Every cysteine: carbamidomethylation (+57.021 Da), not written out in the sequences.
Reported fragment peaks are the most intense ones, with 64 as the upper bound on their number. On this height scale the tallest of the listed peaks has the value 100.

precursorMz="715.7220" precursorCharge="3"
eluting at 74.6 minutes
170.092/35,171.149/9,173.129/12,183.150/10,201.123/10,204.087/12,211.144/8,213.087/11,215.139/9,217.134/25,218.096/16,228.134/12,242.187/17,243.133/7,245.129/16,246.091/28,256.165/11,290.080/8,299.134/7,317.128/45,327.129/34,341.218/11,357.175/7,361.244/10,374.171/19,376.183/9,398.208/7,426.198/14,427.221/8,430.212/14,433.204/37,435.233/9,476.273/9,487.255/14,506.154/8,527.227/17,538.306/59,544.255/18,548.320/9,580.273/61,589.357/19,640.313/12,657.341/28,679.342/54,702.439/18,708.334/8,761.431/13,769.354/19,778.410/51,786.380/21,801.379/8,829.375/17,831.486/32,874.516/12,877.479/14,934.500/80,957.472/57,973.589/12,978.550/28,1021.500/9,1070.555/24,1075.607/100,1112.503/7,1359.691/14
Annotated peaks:
y3 +TLK 361.244
y4 +D 476.273
y5 +L 589.357
y6 +I 702.439
y7 +E 831.486
y8 +F 978.550
y9 +P 1075.607
y9++ 538.306
b2 +LK 242.187
b8 957.472
b9 +I 1070.555
int PFE 374.171
int PISE 427.221
int EIPF 487.255
int SECE 506.154
Shortlist:
1. LKPISECEIPFEILDTLK, 0.99
Molecular formula: C98H161N21O30S; Backbone bonds with an ion: 9 of 17; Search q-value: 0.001; Source protein: Large ribosomal subunit protein mL40 (PSYICH_LOCUS9514, A0A9P0D188); Protein positions: 80-97; Neutral mass: 2144.144 Da; Residues the ladder does not order: L1-K2, P3-E8, T16-K18

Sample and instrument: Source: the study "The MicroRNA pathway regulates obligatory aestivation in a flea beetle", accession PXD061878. The sample originates from Psylliodes chrysocephalus. Conditions of this sample: material: whole body, adult females (pool of 4). Proteins were digested with trypsin. MS instrument: Q Exactive | fragmentation: HCD.